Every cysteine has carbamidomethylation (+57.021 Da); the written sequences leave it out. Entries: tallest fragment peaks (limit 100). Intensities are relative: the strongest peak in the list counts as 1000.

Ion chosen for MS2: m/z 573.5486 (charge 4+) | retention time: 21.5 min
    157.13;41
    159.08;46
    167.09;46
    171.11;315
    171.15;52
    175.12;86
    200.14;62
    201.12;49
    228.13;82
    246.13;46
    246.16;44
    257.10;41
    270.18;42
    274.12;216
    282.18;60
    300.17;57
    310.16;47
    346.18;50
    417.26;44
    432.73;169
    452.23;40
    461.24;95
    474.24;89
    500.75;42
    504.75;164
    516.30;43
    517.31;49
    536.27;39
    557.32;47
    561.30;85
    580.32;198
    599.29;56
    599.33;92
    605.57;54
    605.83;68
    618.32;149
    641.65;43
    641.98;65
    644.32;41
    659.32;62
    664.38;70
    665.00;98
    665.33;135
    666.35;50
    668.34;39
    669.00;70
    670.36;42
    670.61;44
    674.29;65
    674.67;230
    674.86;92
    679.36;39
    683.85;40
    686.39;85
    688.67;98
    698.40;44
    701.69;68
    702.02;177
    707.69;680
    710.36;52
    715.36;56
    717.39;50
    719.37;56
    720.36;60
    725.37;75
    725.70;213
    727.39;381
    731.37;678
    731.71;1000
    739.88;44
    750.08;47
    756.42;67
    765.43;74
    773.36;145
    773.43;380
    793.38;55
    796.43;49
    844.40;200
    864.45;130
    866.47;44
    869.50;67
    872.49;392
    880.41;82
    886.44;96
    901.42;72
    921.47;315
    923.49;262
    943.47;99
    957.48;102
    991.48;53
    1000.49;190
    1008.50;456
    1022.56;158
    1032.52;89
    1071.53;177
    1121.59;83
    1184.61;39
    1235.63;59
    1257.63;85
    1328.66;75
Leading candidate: VAVVRCEELNLSGHFYRNK (99%)
Matched intensity: 47%
Cleavages seen: 14 of 18
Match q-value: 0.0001
Protein's organism: Drosophila melanogaster
Order taken from the database: R5-C6, R17-K19
Annotation:
417.26 → y3
580.32 → y4
727.39 → y5
864.45 → y6
432.73 → y6^2
921.47 → y7
461.24 → y7^2
1008.50 → y8
504.75 → y8^2
1121.59 → y9
561.30 → y9^2
1235.63 → y10
618.32 → y10^2
674.86 → y11^2
536.27 → y13^3
641.65 → y15^3
674.67 → y16^3
707.69 → y17^3
731.37 → y18^3
171.11 → b2
270.18 → b3
943.47 → b8
710.36 → y5-17
991.48 → y8-17
641.98 → y15^3 M+1
731.71 → y18^3 M+1
Likely co-fragmented peptide: KFVSHVVGTTFQTIR (3+, m/z 573.99): y1 175.12, y4 517.31, b5 599.33, y5 664.38, b6 698.40, y6 765.43, y7 866.47, y8 923.49, y9 1022.56

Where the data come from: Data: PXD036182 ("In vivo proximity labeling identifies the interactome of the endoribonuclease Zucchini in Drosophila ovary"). Sampled organism(s): Drosophila melanogaster. Sample details: material: ovary; genotype: transgenic Zucchini-TurboID; treatment: bait: Zucchini-TurboID; extract: streptavidin-enriched biotinylated peptides. Cleavage enzyme: trypsin. For these measurements the instrument was Orbitrap Eclipse and fragmentation was done by HCD.